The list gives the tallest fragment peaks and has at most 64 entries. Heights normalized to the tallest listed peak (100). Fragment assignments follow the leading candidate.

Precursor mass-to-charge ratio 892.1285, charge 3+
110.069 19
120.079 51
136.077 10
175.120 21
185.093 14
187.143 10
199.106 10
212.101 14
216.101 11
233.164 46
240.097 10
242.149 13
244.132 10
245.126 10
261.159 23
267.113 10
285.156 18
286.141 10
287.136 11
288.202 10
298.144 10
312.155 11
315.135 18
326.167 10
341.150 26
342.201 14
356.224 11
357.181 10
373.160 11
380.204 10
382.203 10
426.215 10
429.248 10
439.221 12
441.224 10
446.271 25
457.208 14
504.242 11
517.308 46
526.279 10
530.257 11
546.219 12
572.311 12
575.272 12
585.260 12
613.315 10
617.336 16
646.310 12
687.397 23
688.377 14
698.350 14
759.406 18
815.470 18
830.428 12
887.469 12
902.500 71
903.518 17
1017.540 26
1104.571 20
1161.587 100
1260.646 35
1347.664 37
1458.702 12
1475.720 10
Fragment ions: {"y1": 175.120, "y2": 288.202, "y4": 446.271, "y5": 517.308, "y8": 815.470, "y9": 902.500, "y10": 1017.540, "y11": 1104.571, "y12": 1161.587, "y13": 1260.646, "y14": 1347.664, "y15": 1475.720, "b2": 261.159, "b6": 617.336, "b7": 688.377, "b8": 759.406, "b9": 830.428, "y4-NH3": 429.248, "y15-NH3": 1458.702, "a2": 233.164, "internal QL": 242.149, "internal AAAA": 285.156, "internal IGD": 286.141, "internal SQA": 287.136, "F immonium": 120.079}
Candidate: FLIGDAAAAQLQQSVGSDSQAVASALR, very strong, 99%
Formula: C114H188N34O40
Calculated monoisotopic mass: 2673.3722 Da
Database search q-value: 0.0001
Organism: Oryctolagus cuniculus
Stretches of unproven order: F1-L2, I3-A6, Q10-Q12, Q20-V22, S24-A25

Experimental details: Origin (species): Oryctolagus cuniculus. Recorded for this sample: strain: paternal line R; material: seminal plasma; extract: 1D SDS-PAGE gel slices, in-gel trypsin digest. The peptides come from proteins digested with trypsin. MS/MS acquired on TripleTOF 5600.